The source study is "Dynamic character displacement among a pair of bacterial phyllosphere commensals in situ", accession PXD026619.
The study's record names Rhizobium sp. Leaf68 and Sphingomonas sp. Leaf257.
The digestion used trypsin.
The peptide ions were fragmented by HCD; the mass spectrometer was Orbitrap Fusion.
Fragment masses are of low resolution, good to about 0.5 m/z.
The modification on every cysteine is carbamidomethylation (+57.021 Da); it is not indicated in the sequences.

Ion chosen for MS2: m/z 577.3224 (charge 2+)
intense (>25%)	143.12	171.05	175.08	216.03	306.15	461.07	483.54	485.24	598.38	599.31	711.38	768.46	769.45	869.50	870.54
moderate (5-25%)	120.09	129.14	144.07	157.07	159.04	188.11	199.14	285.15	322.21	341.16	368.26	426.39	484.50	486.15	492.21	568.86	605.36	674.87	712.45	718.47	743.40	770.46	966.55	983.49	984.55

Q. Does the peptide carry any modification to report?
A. No modification to report.

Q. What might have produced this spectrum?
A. GLNTGLLYFR (firm, 99%)

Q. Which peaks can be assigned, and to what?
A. 143.12: a2, 768.46: y6, 598.38: y4, 485.24: y3, 171.05: b2, 711.38: y5, 175.08: y1, 869.50: y7, 712.45: y5 isotope, 322.21: y2, 966.55: y8-NH3, 120.09: imm(F), 983.49: y8, 285.15: b3, 368.26: b4-H2O, 426.39: y7-H2O++, 492.21: y8++, 157.07: y1-H2O

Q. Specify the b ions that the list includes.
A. b2 and b3.

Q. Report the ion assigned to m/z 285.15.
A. The peak at m/z 285.15 is b3: the first 3 residues (GLN), charge 1+.